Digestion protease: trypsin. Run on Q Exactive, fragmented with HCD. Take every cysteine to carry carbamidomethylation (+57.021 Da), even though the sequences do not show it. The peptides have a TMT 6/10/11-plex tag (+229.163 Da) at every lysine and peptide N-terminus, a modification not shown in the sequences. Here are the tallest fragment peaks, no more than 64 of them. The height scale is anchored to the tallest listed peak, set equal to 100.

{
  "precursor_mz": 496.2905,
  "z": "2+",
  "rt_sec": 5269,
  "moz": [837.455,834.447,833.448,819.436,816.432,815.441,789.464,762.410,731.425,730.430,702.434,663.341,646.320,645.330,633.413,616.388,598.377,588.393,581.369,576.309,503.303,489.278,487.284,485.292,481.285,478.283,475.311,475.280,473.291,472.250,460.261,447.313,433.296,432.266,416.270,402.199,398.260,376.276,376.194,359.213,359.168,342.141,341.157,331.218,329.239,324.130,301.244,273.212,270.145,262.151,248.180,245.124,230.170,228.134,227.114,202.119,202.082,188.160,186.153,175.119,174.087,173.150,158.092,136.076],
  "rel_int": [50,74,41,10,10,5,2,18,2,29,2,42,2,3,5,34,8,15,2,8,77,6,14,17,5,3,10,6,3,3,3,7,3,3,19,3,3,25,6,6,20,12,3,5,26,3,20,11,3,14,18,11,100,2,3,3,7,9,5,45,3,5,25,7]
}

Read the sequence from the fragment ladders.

Taking the precursor at m/z 496.2905 with its charge of 2+, we get a neutral mass of 990.566 Da.

The y series is read from the C-terminus and starts from water plus a proton (19.018):
y1 175.119: +156.101 = R
y2 262.151: +87.032 = S
y3 376.194: +114.043 = N
y4 489.278: +113.084 = L/I
y5 576.309: +87.031 = S
y6 663.341: +87.032 = S
Last y -> MH+ (whole peptide): 328.23 = V with the terminal +229.16

b series, read from the N-terminus, starting from a proton (1.007):
b1 329.239: +328.232 = V with the terminal +229.16
b2 416.270: +87.031 = S
b3 503.303: +87.033 = S
b4 616.388: +113.085 = L/I
b5 730.430: +114.042 = N
MH+ minus water minus the last b ion: 243.13 = tentatively R + S, order unknown

Record: peptide VSSINSR, matched; mass 990.566 Da, calculated. The masses do not tell L from I, so that choice is not read from the ladders.

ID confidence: 99%
Marked peaks: y1 at 175.12 | y2 at 262.15 | y3 at 376.19 | y4 at 489.28 | y5 at 576.31 | y6 at 663.34 | b1 at 329.24 | b2 at 416.27 | b3 at 503.30 | b4 at 616.39 | b5 at 730.43 | y1-17 at 158.09 | y2-17 at 245.12 | y3-17 at 359.17 | y4-17 at 472.25 | y6-18 at 645.33 | y6-17 at 646.32 | b2-18 at 398.26 | b3-18 at 485.29 | b4-18 at 598.38 | a1 at 301.24 | a3 at 475.31 | a4 at 588.39 | a5 at 702.43 | parent-18^2 at 487.28 | internal-NS-28 at 174.09 | internal-NS at 202.08 | internal-IN at 228.13 | internal-SSIN at 402.20 | tag ion at 230.17